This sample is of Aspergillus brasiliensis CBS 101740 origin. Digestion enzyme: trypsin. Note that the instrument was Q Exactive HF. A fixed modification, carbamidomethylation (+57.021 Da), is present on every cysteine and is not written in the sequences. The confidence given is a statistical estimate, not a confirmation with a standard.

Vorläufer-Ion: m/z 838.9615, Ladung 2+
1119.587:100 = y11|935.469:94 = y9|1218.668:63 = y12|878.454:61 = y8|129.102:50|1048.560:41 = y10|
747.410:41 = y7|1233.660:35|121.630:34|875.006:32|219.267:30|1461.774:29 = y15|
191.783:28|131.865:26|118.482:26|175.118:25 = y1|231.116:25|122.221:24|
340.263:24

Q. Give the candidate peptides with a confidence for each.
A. SKGSVVAIGMPAGAYLR
Confidence: 98%

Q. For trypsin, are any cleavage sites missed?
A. Count: 1. Location: after K2.

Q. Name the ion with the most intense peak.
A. At m/z 1119.587: y11, corresponding to the last 11 residues (AIGMPAGAYLR), charge 1+.

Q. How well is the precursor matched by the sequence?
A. Calc. m/z 838.9613, error +0.3 ppm.